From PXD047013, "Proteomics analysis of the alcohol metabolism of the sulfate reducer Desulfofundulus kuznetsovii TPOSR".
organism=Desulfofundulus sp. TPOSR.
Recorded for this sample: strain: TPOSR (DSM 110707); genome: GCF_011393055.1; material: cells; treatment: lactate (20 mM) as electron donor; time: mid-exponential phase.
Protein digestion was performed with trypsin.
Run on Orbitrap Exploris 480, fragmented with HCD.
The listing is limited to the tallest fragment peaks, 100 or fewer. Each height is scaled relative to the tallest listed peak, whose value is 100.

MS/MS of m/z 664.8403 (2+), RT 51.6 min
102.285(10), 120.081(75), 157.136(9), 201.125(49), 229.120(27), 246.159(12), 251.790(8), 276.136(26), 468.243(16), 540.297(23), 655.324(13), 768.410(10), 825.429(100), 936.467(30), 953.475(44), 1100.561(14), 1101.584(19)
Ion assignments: 246.16 y(2) +AR, 540.30 y(4) +FF, 655.32 y(5) +D, 768.41 y(6) +L, 825.43 y(7) +G, 1100.56 y(9) +FQ, 229.12 b(2) +DL, 936.47 y(8)-NH3, 468.24 y(8)-H2O 2+, 201.13 a(2), 276.14 FQ internal, 120.08 Imm-F
Putative IDs:
- DLFQGLDFFAR [0.99]
Modifications: none | Calculated monoisotopic mass: 1327.6561 Da | Bonds covered: 6 of 10 | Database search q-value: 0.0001 | Source protein: Tyrosine recombinase XerC (xerC, A0A1M6EY37) | Residues the ladder does not order: D1-L2, F3-Q4, A10-R11